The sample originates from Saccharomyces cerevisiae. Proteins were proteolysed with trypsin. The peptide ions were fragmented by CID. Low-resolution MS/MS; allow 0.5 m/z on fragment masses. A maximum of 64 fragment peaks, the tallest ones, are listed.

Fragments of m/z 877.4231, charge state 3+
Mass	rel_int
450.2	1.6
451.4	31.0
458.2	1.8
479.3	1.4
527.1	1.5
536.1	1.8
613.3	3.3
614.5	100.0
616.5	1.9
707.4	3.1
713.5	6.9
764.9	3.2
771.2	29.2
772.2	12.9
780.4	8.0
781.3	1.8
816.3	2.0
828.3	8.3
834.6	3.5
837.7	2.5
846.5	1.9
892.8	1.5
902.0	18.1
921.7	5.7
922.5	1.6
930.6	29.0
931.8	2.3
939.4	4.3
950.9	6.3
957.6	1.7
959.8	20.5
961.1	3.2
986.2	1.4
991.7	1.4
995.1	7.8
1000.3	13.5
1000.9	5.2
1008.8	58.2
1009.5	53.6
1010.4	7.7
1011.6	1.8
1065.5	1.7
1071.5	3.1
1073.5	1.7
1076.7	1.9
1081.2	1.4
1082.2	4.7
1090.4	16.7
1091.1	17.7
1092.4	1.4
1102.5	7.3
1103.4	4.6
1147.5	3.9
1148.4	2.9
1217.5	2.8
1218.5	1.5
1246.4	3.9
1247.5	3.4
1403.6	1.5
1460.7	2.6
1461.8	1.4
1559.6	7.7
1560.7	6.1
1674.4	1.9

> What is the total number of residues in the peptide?
19 residues in total.

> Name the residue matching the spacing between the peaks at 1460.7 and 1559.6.
The step is 98.9; valine (V) has residue mass 99.1 and matches it.

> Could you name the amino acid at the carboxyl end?
Lysine, i.e. K.

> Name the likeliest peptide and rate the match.
#1 (ac)-SEENLRPAYDDQVNEDVYK(itraq8) | 0.99

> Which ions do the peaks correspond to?
y1 +K(itraq8) = 451.4, y2 +Y = 614.5, y3 +V = 713.5, y6 +NED = 1071.5, y9++ +DQV = 707.4, y10++ +D = 764.9, y13++ +PAY = 930.6, y18+++ = 834.6, b8 = 939.4, b9 +Y = 1102.5, b10 +D = 1217.5, b12 +DQ = 1460.7, b13 +V = 1559.6, b13++ = 780.4, b15++ +NE = 902.0, b16++ +D = 959.8, b18++ +VY = 1090.4, b6 or b13-H2O++ = 771.2, y4 or b14-H2O++ = 828.3, b17++ or y14++ = 1008.8, b9 M+1 = 1103.4, b10 M+1 = 1218.5, b12 M+1 = 1461.8, b13 M+1 = 1560.7

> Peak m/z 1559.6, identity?
m/z 1559.6 is assigned as b13, that is, the first 13 residues (SEENLRPAYDDQV), charge 1+.

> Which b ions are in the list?
b8, b9, b10, b12, b13, b15, b16 and b18.